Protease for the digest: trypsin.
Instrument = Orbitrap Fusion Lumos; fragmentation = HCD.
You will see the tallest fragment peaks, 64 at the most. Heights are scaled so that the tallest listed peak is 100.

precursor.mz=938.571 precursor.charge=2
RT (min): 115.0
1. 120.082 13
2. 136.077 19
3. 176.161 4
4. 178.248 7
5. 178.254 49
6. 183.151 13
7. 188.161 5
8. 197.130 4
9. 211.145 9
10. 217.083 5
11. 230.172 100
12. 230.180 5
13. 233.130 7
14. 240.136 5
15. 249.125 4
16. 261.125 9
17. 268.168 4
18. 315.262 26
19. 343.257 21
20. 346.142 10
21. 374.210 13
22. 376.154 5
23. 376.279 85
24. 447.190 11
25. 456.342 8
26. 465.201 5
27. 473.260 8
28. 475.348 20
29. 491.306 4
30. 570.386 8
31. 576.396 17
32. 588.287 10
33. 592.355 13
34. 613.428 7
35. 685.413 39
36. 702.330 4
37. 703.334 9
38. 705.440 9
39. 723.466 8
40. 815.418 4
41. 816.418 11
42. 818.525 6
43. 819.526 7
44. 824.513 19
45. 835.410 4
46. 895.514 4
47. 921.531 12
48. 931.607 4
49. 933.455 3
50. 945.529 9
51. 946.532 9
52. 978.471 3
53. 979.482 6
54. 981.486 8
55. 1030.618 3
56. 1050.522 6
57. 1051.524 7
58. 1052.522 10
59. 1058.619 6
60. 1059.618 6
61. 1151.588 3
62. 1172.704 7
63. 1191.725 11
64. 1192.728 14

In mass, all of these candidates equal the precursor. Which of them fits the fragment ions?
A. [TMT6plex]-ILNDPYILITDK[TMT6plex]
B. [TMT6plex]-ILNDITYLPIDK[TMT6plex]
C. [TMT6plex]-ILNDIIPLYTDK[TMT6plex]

A, namely [TMT6plex]-ILNDPYILITDK[TMT6plex]. b and y ions that find a matching peak: 13 for A, 7 for B and 8 for C.

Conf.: secure, 99%
Fragment assignments: 136.077 immonium Y, 230.172 tag ion, 315.262 a1, 343.257 b1, 374.210 PYI internal, 376.154 DPY internal, 376.279 y1, 456.342 b2, 491.306 y2, 570.386 b3, 592.355 y3, 685.413 b4, 705.440 y4, 818.525 y5, 931.607 y6, 945.529 b6, 946.532 b6 isotope, 1030.618 a7, 1058.619 b7, 1059.618 b7 isotope, 1191.725 y8, 1192.728 y8 isotope